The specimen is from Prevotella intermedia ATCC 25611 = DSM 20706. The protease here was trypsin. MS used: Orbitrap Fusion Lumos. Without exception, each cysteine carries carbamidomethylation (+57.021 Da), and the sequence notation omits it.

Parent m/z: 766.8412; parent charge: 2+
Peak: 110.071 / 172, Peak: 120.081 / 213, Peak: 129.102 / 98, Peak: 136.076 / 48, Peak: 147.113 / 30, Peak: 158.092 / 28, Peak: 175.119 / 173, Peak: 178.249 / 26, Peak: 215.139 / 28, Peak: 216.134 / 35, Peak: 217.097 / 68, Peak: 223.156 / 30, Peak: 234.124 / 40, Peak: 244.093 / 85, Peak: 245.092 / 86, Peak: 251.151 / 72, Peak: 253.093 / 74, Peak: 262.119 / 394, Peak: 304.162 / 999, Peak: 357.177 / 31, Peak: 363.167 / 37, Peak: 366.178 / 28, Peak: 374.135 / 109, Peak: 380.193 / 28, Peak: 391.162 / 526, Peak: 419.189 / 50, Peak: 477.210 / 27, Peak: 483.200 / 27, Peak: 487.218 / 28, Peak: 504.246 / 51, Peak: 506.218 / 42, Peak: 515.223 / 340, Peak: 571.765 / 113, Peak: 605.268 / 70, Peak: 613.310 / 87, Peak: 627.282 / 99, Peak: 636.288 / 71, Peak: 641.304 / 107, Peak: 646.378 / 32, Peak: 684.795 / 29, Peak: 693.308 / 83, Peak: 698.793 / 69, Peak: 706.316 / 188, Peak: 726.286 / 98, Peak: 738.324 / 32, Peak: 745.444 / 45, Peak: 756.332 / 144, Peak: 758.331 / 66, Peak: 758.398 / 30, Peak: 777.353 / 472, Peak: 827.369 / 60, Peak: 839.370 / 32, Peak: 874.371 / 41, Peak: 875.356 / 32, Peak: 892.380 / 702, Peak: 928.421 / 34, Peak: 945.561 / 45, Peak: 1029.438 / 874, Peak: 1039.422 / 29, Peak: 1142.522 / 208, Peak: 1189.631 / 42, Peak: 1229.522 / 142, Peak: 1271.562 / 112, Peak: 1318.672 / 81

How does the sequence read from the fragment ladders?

The precursor is at m/z 766.8412, its charge is 2+, and its neutral mass is 1531.668 Da.

The y series is read from the C-terminus and starts from water plus a proton (19.018):
y1 175.119: +156.101 = R
y2 304.162: +129.043 = E
y3 419.189: +115.027 = D
y4 605.268: +186.079 = W
y5 706.316: +101.048 = T
y6 777.353: +71.037 = A
y7 892.380: +115.027 = D
y8 1029.438: +137.058 = H
y9 1142.522: +113.084 = L/I
y10 1271.562: +129.040 = E
Step from the last y ion to MH+: 261.11 = a gap (could be F + N, in either order)

b series from the N-terminal end, starting value H+ (1.007):
b2 262.119: +261.112 = a gap (could be F + N, in either order)
b3 391.162: +129.043 = E
b4 504.246: +113.084 = L/I
b5 641.304: +137.058 = H
b6 756.332: +115.028 = D
b7 827.369: +71.037 = A
b8 928.421: +101.052 = T
b10 1229.522: +301.101 = a gap (could be D + W, in either order)
From the last b ion to the whole peptide (MH+ - H2O): 285.14 = a gap (could be E + R, or V + W, in either order)

Reading, N- to C-terminus: <261.112>ELHDATWDER (unresolved stretches are given as masses). Leu and Ile weigh the same, so both are written L.

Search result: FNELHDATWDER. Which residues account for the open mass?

- FN: calculated 261.111, observed 261.112
Total: 1531.669 Da calculated, 1531.668 Da from the precursor.

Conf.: 99%
Interpreted peaks:
175.12  y1
304.16  y2
419.19  y3
605.27  y4
706.32  y5
777.35  y6
892.38  y7
1029.44  y8
515.22  y8 2+
1142.52  y9
571.77  y9 2+
1271.56  y10
636.29  y10 2+
693.31  y11 2+
262.12  b2
391.16  b3
504.25  b4
641.30  b5
756.33  b6
827.37  b7
928.42  b8
1229.52  b10
158.09  y1-NH3
874.37  y7-H2O
875.36  y7-NH3
506.22  y8-H2O 2+
627.28  y10-H2O 2+
684.80  y11-NH3 2+
245.09  b2-NH3
374.14  b3-NH3
487.22  b4-NH3
738.32  b6-H2O
234.12  a2
363.17  a3
613.31  a5
758.33  parent-NH3 2+
223.16  internal LH-CO
244.09  internal NE
251.15  internal LH
253.09  internal HD
357.18  internal NEL
366.18  internal LHD
380.19  internal ELH
110.07  immonium H
120.08  immonium F